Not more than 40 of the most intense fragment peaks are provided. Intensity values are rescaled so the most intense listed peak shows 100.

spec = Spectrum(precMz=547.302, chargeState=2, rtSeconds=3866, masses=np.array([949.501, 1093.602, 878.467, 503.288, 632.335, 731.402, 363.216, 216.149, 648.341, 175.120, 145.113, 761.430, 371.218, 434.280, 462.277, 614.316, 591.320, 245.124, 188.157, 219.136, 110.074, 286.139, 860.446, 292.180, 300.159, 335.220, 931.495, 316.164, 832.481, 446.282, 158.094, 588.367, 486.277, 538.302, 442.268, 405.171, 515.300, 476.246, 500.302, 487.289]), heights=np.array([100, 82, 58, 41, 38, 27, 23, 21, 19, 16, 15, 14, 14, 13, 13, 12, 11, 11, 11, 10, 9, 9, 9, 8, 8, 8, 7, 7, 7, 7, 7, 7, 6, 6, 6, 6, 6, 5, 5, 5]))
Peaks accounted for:
m/z 175.120: y(1)
m/z 503.288: y(5)
m/z 632.335: y(6)
m/z 731.402: y(7)
m/z 878.467: y(8)
m/z 216.149: b(1)
m/z 363.216: b(2)
m/z 462.277: b(3)
m/z 591.320: b(4)
m/z 648.341: b(5)
m/z 761.430: b(6)
m/z 832.481: b(7)
m/z 158.094: y(1)-NH3
m/z 245.124: y(2)-NH3
m/z 316.164: y(3)-NH3
m/z 614.316: y(6)-H2O
m/z 860.446: y(8)-H2O
m/z 335.220: a(2)
m/z 434.280: a(3)
m/z 538.302: precursor-H2O++
m/z 1093.602: precursor
m/z 286.139: internal-VEG
Rank 1: [+144.1021]-AFVEGLASR
Posterior probability: 99%
Formula: C46[13C]3H80N13[15N]O14
Matched intensity: 66%
Cleavages seen: 8 of 8
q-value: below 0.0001
Protein's organism: Acidithiobacillus ferrooxidans
Observed mass: 1092.589 Da

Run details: Origin (species): Acidithiobacillus ferrooxidans ATCC 53993. Sample conditions: strain: ATCC 53993; material: cells; itraq mix: control (114), adapted to 100 mM CdSO4 (115), 60 min shock in 75 mM CdSO4 (116). Protein cleavage by trypsin. Acquisition instrument: TripleTOF 5600.